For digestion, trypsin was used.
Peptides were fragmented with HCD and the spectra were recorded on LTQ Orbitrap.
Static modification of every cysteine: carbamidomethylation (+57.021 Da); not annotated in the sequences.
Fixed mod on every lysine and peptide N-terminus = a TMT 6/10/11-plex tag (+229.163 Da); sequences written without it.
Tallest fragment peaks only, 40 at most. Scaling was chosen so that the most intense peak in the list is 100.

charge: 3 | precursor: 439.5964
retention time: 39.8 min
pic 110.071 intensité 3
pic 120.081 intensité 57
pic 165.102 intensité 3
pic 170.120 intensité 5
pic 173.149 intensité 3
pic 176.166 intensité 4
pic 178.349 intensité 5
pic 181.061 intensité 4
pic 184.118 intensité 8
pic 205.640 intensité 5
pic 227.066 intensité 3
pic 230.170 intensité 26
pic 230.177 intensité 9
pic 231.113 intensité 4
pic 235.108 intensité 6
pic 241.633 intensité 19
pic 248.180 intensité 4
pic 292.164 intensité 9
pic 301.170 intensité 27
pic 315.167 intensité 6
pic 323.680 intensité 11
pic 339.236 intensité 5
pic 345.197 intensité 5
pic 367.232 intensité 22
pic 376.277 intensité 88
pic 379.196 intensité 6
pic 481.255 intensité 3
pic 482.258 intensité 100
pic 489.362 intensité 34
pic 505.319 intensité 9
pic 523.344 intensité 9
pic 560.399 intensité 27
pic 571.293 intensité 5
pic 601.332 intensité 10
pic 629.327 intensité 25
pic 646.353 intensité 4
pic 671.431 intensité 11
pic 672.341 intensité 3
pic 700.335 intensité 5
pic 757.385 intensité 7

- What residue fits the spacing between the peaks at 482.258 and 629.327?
  The peaks are 147.069 apart, matching phenylalanine (F) with residue mass 147.068.

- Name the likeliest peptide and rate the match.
  HDFQALK [99%]

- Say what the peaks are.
  imm(H) (110.071) | imm(F) (120.081) | b1²⁺ (184.118) | whole tag (230.170) | b2²⁺ (241.633) | b3²⁺ (315.167) | a1 (339.236) | b1 (367.232) | y1 (376.277) | b4²⁺ (379.196) | b2 (482.258) | y2 (489.362) | y3 (560.399) | a3 (601.332) | b3 (629.327) | y4-NH3 (671.431) | b4 (757.385)

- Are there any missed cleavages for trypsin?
  Zero.